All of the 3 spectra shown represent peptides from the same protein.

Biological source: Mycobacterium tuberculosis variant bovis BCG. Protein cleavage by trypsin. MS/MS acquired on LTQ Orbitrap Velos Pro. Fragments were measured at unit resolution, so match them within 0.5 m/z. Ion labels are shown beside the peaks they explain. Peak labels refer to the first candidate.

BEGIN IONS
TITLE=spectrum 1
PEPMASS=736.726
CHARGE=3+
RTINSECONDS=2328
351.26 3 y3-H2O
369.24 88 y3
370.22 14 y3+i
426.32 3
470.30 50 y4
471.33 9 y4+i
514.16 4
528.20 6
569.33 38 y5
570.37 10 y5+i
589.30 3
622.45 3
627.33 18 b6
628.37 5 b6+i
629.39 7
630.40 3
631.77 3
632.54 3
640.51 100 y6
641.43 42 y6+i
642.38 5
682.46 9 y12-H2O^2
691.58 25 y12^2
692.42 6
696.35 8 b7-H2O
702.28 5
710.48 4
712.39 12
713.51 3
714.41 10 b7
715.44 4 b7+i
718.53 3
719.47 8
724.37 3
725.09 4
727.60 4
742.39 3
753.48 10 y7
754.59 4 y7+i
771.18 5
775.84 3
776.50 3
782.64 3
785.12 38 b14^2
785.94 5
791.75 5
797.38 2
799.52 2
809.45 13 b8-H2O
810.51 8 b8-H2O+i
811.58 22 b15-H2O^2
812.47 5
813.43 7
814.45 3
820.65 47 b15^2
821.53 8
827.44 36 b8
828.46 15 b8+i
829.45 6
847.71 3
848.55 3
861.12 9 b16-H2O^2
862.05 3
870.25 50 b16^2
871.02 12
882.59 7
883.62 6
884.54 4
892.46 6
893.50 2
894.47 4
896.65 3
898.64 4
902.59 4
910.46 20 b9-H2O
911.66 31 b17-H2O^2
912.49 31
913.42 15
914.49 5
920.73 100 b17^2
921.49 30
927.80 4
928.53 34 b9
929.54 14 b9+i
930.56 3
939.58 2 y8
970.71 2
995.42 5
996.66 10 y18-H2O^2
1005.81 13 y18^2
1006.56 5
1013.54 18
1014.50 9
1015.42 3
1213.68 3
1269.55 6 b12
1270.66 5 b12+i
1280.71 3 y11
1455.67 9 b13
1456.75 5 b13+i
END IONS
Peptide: VVAEDLSLTPEDWIAVTPPR (99%)

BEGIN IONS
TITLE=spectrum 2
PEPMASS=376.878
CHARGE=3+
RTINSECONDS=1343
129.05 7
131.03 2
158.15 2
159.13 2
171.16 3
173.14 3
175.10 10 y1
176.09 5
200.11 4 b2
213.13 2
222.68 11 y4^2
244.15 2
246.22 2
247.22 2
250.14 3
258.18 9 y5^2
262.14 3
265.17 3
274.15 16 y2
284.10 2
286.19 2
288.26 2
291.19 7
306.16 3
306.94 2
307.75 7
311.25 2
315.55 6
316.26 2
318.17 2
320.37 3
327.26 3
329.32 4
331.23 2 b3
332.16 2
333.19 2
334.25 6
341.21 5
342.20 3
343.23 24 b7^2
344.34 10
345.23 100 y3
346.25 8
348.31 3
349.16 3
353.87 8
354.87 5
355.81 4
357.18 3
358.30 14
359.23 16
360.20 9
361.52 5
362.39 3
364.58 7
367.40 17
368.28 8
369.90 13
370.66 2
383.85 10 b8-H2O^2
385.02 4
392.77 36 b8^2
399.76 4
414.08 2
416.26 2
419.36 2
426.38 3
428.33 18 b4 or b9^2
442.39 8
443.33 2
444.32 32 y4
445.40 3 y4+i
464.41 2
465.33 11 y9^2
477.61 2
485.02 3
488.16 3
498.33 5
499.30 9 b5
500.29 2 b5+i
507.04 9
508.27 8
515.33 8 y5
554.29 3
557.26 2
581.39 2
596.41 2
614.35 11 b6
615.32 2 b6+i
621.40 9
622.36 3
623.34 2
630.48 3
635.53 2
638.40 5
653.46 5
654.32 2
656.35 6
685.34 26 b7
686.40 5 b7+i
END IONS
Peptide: AKMPADAVAVR (99%)

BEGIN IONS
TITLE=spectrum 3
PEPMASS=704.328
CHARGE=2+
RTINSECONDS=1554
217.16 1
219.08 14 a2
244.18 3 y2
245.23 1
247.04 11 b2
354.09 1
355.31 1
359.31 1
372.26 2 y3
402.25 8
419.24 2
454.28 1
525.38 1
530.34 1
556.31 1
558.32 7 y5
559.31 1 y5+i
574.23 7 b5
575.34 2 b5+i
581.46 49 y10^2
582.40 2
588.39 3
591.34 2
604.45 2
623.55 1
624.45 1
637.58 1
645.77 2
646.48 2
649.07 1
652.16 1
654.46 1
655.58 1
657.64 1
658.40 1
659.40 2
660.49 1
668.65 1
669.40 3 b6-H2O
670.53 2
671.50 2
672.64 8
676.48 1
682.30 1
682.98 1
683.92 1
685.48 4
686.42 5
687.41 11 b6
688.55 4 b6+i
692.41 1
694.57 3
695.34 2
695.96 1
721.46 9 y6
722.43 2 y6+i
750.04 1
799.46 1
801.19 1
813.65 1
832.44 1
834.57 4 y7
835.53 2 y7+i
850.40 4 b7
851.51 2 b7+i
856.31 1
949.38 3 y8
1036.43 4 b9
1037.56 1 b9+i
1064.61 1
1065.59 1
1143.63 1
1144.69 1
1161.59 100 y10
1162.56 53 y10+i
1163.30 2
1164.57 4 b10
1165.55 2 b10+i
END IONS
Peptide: M[Oxidation]VPDDLYGEQPK (99%)

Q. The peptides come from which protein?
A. Probable arabinosyltransferase B (embB, P9WNL7).

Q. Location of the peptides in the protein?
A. MVPDDLYGEQPK (916-927), AKMPADAVAVR (937-947), VVAEDLSLTPEDWIAVTPPR (948-967).

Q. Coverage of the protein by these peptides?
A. They cover 43 of 1098 residues (4%).